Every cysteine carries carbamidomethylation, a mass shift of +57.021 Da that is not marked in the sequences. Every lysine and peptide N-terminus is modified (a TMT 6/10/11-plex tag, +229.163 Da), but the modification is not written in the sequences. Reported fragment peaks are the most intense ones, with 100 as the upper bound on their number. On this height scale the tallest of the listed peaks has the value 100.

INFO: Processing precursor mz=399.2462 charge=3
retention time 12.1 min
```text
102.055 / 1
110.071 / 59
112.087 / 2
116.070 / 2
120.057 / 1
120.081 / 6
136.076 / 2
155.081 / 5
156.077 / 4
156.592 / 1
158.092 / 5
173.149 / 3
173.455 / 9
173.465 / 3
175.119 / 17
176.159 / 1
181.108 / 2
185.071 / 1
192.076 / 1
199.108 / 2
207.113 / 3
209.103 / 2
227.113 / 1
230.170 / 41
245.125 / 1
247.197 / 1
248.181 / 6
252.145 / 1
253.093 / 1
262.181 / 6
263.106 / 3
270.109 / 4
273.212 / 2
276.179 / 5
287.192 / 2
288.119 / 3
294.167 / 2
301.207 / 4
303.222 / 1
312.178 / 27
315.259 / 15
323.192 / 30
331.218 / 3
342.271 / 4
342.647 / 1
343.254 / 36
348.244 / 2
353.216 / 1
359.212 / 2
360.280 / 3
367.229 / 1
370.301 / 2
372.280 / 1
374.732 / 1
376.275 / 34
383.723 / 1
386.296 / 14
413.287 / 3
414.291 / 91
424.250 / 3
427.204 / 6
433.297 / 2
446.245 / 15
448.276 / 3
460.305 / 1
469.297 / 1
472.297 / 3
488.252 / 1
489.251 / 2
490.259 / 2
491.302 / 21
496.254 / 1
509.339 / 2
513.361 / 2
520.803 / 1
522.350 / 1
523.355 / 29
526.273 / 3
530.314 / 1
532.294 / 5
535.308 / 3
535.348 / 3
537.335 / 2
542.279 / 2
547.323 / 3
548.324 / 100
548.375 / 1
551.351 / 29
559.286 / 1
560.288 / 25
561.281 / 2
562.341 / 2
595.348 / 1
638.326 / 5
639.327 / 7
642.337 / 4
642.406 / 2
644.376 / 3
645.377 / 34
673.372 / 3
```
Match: IAHPGDK - 99%
Formula: C48[13C]8H92N12[15N]2O14
Explained intensity: 67%
Bonds covered: 6 of 6
Protein: Dynein regulatory complex subunit 2 (CCDC65, Q8IXS2)
Residues: 473-479
Observed mass: 1194.717 Da
Fragment ions: y3 548.32; b2 414.29; imm. H 110.07; intact tag 230.17; b1 343.25; y1 376.28; y4 645.38; y4 2+ 323.19; b3 551.35; a3 523.36; y2 491.30; a1 315.26; a2 386.30; PG internal 155.08; b3 2+ 276.18; PGD internal 270.11; AH internal 209.10; AH-CO internal 181.11; y3-H2O 530.31; b5 2+ 353.22

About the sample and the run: The sample is from Homo sapiens. Experimental condition: material: sperm from semen; clinical group: normal. Proteolysis: trypsin. Setup: Orbitrap Fusion, HCD.